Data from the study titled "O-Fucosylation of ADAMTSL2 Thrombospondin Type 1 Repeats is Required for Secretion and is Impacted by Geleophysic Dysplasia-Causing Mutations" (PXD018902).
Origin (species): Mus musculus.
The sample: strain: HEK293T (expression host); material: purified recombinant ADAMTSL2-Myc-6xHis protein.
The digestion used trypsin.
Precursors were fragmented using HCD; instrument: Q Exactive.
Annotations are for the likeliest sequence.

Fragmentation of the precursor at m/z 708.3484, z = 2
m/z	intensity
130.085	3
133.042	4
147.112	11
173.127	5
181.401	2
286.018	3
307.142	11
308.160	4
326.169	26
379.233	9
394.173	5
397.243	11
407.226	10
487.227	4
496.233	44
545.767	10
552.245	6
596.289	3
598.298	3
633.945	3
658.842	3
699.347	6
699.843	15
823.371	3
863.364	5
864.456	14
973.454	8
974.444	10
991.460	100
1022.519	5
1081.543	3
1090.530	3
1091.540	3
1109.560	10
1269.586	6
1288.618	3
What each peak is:
147.112 y1
307.142 y2
394.173 y3
552.245 y5
823.371 y7
991.460 y9
496.233 y9^2
1090.530 y10
545.767 y10^2
596.289 y11^2
326.169 b3
864.456 b8
1022.519 b10
1109.560 b11
1269.586 b12
130.085 y1-17
973.454 y9-18
974.444 y9-17
487.227 y9-18^2
308.160 b3-18
407.226 b4-18
1091.540 b11-18
699.347 precursor-18^2
699.843 precursor-17^2
133.042 imm C(cam)
Call: (pyro)-QLTVPARDGTSC(cam)K
ID confidence: very strong, 99%
PTMs: cyclisation to pyroglutamate on the N-terminus and carbamidomethylation on C12
Intensity explained: 87%
Bonds covered: 8 of 12
Source protein: ADAMTS-like protein 2 (Adamtsl2, Q7TSK7)
Organism: Mus musculus
Precursor neutral mass: 1414.682 Da
Residues whose order the peaks leave open: Q1-L2, P5-A6, R7-D8, G9-T10